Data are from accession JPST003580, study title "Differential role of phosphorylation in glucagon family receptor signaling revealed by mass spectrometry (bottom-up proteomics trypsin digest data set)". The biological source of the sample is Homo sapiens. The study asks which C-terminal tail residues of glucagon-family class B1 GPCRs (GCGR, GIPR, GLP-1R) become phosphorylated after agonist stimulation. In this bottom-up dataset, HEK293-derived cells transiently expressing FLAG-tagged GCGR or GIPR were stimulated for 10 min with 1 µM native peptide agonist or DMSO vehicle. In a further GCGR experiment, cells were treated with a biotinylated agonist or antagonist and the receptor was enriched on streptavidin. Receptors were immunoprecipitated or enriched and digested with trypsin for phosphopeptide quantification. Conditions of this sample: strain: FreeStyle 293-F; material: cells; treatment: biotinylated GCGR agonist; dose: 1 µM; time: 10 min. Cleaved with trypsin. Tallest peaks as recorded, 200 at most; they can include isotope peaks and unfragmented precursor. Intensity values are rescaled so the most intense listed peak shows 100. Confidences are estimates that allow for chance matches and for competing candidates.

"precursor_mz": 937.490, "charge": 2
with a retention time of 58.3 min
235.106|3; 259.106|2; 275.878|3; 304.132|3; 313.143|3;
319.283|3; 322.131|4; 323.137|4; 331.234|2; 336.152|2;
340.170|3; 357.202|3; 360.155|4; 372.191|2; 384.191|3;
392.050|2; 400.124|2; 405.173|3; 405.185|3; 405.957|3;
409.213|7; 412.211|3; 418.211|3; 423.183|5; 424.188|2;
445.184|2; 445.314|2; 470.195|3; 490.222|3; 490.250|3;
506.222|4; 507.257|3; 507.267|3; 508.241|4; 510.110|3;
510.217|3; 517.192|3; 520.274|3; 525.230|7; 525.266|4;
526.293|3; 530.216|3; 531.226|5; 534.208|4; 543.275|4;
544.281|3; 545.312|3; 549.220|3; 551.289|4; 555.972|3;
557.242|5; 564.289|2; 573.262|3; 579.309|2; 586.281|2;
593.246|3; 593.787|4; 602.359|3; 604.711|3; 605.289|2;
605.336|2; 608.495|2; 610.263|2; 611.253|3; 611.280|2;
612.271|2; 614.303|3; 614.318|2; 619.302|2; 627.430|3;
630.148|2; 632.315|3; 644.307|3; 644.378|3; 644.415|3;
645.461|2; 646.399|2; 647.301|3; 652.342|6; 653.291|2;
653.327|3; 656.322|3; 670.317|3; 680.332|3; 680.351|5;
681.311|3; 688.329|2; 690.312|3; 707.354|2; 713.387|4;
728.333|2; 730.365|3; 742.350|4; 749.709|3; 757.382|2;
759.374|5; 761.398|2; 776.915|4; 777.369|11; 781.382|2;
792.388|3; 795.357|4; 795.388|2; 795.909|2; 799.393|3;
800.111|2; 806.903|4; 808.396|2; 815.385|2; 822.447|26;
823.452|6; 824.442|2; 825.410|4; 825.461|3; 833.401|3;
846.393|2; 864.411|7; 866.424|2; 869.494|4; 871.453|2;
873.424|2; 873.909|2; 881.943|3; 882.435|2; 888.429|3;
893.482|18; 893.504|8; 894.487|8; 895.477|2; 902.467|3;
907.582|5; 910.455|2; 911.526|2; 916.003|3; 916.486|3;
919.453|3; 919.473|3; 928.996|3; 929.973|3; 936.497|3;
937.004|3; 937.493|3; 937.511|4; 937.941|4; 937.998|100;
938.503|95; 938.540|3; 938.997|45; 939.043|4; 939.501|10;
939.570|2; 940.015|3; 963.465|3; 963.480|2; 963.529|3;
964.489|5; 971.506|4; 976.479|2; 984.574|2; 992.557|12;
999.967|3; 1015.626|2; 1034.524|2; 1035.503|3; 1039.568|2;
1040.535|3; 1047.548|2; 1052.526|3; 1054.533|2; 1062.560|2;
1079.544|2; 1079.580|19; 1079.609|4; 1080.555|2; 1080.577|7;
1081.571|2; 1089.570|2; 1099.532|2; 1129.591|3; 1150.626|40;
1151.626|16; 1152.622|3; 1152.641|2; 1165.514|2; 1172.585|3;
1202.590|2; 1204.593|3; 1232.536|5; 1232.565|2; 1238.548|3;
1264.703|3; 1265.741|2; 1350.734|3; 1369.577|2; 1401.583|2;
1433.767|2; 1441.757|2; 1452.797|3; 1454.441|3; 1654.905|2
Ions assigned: 409.213: y3 +AYR | 551.289: y5 +AA | 652.342: y6 +T | 822.447: y8 +GL | 893.482: y9 +A | 992.557: y10 +V | 1079.580: y11 +S | 1150.626: y12 +A | 1350.734: y14 +SI | 776.915: y16++ +TT | 235.106: b2 +AY | 423.183: b4 +ST | 795.388: b8 | 1052.526: b11 +SVA | 1062.560: y11-NH3 | 1433.767: y15-H2O | 304.132: b3-H2O | 405.173: b4-H2O | 506.222: b5-H2O | 593.246: b6-H2O | 777.369: b8-H2O | 864.411: b9-H2O | 963.465: b10-H2O | 1034.524: b11-H2O | 424.188: b4 isotope | 823.452: y8 isotope | 894.487: y9 isotope | 1080.577: y11 isotope | 1081.571: y11 2nd isotope | 1151.626: y12 isotope | 1152.622: y12 2nd isotope
Peptide call: AYSTTSIASVAGLTAAAYR
ID confidence: very strong, 99%
Alternatives: n/a
Modified residues: none
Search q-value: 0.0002
Protein match: NADH dehydrogenase [ubiquinone] 1 alpha subcomplex subunit 11 (NDUFA11, Q86Y39)
Residues: 22-40
Organism: Homo sapiens
Observed mass: 1872.965 Da
Stretches of unproven order: A1-Y2, S6-I7, G12-L13, A17-R19